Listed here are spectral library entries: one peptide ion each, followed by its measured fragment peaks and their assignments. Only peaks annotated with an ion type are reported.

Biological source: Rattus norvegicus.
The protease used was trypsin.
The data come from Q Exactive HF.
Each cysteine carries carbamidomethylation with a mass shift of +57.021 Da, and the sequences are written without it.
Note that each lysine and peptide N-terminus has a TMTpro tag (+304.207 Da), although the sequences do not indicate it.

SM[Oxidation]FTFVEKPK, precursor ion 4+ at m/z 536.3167
120.08 100 Imm-F
305.21 37 cleaved tag
392.25 25 b(1)
451.32 35 y(1)
475.28 10 b(2)-CH4SO
521.27 12 b(2)-H2O
539.28 39 b(2)
548.37 58 y(2)
562.35 12 internal-EK
686.35 12 b(3)
723.40 12 b(4)-CH4SO
769.39 25 b(4)-H2O
787.40 18 b(4)
Est. probability: 0.99

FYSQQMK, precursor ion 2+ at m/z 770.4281
136.08 28 Imm-Y
305.21 26 cleaved tag
424.29 13 a(1)
451.32 38 y(1)
452.28 32 b(1)
582.36 18 y(2)
615.35 19 b(2)
692.41 14 y(3)-H2O
702.38 16 b(3)
710.42 18 y(3)
830.44 21 b(4)
925.51 20 y(5)
958.50 29 b(5)
1088.58 17 y(6)
1089.53 16 b(6)
1539.85 100 p
Est. probability: 0.99